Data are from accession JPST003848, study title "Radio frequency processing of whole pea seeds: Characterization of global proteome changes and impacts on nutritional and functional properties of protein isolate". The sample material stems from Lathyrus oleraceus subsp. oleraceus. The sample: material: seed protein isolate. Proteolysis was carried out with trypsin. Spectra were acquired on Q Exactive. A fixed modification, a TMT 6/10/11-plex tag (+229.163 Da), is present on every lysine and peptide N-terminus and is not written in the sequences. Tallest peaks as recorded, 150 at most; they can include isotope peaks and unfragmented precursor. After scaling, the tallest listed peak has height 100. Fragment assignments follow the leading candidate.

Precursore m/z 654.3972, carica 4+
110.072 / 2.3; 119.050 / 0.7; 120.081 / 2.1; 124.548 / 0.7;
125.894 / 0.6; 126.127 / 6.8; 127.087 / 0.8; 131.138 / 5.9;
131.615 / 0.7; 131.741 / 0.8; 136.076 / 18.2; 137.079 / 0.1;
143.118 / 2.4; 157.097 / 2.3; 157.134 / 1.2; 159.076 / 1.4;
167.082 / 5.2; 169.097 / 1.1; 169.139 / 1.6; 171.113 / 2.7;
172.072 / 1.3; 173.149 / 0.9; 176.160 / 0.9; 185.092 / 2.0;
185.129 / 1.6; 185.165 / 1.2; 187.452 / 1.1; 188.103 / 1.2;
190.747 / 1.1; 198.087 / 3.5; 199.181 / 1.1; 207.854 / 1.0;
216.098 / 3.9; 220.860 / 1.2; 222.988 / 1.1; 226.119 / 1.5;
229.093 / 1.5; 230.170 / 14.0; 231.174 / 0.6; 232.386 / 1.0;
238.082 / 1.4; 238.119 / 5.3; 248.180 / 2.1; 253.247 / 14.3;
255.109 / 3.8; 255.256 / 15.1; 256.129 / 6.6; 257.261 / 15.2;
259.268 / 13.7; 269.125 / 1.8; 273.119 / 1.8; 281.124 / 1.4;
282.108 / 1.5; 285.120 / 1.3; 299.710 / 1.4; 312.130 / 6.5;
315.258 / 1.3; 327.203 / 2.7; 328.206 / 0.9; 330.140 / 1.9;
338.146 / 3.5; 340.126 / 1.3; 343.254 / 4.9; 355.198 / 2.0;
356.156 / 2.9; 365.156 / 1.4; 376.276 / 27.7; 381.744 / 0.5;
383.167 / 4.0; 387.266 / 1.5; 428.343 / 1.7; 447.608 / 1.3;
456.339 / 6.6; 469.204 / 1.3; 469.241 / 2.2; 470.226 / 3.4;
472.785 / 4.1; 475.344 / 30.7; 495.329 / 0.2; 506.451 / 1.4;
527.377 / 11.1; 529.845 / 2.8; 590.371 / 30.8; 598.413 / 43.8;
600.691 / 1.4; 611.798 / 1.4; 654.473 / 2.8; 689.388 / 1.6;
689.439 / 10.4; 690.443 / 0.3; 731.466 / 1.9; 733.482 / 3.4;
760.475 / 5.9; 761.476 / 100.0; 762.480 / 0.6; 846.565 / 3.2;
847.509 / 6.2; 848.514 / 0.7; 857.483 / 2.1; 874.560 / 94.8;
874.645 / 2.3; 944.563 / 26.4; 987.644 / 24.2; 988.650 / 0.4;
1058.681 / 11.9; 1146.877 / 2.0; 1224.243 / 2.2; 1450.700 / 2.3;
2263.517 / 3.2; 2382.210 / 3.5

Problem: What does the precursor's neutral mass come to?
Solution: Neutral mass: 2613.560 Da; formula: (m/z − 1.00728) × 4.

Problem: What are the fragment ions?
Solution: 376.276 -> y1 +K, 475.344 -> y2 +V, 590.371 -> y3 +D, 689.439 -> y4 +V, 760.475 -> y5 +A, 847.509 -> y6 +S, 944.563 -> y7 +P, 472.785 -> y7(2+), 343.254 -> b1 +I, 456.339 -> b2 +I, 527.377 -> b3 +A, 598.413 -> b4 +A, 761.476 -> b5 +Y, 874.560 -> b6 +L, 987.644 -> b7 +L, 1058.681 -> b8 +A, 315.258 -> a1, 428.343 -> a2, 733.482 -> a5, 846.565 -> a6, 143.118 -> internal AV-28, 157.097 -> internal PS-28, 157.134 -> internal IA-28, 159.076 -> internal SA, 167.082 -> internal PS-18, 169.097 -> internal AP, 171.113 -> internal AV, 172.072 -> internal GN, 185.092 -> internal PS, 185.129 -> internal IA, 188.103 -> internal NT-28, 198.087 -> internal NT-18, 216.098 -> internal NT, 229.093 -> internal GGN, 238.119 -> internal APS-18, 255.109 -> internal GNT-18, 256.129 -> internal APS, 273.119 -> internal GNT, 327.203 -> internal VLGG, 330.140 -> internal GGNT, 355.198 -> internal PSAV, 470.226 -> internal PSAVD, 136.076 -> immonium Y, 230.170 -> tag ion, 126.127 -> tag reporter, 131.138 -> tag reporter, 137.079 -> immonium Y+i, 231.174 -> tag ion+i, 328.206 -> internal VLGG+i, 690.443 -> y4+i, 762.480 -> b5+i, 848.514 -> y6+i, 988.650 -> b7+i

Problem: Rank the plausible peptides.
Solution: IIAAYLLAVLGGNTAPSAVDVK
Est. probability: 99%

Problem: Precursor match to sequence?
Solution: Calculated m/z 654.3951 implies an error of +3.3 ppm.

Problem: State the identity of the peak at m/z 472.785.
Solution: The ion at m/z 472.785 is y7(2+), corresponding to the last 7 residues (PSAVDVK), charge 2+.

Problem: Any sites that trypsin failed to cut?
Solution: Missed sites: 0.

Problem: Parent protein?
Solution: Retrovirus-related Pol polyprotein from transposon TNT 1-94-like beta-barrel domain-containing protein (KIW84_022835, A0A9D4YE20, Pisum sativum), residues 3 to 24; number of other genes with the same peptide: 1.